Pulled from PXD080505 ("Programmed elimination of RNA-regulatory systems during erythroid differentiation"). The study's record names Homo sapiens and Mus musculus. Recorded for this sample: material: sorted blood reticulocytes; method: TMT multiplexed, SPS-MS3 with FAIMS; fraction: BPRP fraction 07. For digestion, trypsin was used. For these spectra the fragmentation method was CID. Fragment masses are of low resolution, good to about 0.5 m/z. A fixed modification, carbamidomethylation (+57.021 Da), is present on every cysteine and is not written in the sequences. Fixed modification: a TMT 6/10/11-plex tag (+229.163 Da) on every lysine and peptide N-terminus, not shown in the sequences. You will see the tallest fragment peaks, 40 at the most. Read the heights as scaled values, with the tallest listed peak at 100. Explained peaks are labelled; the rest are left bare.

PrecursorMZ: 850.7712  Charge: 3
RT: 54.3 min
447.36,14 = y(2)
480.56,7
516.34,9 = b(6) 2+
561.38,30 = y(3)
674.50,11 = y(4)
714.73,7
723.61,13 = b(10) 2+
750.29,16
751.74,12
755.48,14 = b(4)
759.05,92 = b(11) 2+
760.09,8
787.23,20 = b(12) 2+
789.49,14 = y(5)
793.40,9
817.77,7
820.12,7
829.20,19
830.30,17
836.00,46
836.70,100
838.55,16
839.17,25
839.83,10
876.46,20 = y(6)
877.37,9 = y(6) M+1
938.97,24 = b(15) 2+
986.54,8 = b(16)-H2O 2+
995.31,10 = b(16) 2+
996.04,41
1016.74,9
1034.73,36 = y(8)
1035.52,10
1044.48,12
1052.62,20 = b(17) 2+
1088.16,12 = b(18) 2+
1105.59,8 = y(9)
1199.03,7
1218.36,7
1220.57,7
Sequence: LHFQFEGENNAGTSDLNAK
How sure: 99%
Modifications: only the fixed ones
Calculated monoisotopic mass: 2549.2916 Da
Bonds covered: 11 of 18
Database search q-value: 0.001
Source protein: Poly(ADP-ribose) glycohydrolase (Parg, O88622)
Taxon: Mus musculus
Observed mass: 2549.292 Da
Residues whose order the peaks leave open: L1-Q4, F5-E6, G7-N10